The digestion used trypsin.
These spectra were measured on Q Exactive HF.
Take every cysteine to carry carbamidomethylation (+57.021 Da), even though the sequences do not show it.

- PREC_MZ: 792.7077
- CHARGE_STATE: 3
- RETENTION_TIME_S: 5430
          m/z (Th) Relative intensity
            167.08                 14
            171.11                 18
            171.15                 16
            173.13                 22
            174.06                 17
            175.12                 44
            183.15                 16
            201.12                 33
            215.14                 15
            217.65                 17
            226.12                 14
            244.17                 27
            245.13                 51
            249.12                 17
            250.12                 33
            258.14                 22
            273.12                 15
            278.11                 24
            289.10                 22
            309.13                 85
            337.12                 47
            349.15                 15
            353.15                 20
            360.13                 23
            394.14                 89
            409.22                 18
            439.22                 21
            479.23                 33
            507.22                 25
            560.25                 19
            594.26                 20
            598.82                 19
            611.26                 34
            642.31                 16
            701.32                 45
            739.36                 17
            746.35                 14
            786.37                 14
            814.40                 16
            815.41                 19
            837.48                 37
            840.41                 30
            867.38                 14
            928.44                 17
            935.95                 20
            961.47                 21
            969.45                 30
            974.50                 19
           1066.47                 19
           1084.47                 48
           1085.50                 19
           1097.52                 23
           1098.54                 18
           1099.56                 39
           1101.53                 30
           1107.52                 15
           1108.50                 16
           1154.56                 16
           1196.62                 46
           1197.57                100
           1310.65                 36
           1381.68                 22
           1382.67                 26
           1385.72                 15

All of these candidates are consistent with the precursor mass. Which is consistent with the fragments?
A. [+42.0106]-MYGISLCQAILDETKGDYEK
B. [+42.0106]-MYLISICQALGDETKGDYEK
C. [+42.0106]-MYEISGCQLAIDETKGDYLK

Answer: A
Match counts for b and y ions: 16 for A, 8 for B and 2 for C.

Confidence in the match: 90%
Annotation: y3 +YEK 439.22 | y5 +GD 611.26 | y6 +K 739.36 | y7 +T 840.41 | y8 +E 969.45 | y9 +D 1084.47 | y10 +L 1197.57 | y11 +I 1310.65 | y12 +A 1381.68 | b1 +[+42.0106]-M 174.06 | b2 +Y 337.12 | b3 +G 394.14 | b4 +I 507.22 | b5 +S 594.26 | b7 +LC 867.38 | b9 +QA 1066.47 | y2-H2O 258.14 | a2 309.13 | a4 479.23 | int(CQA) 360.13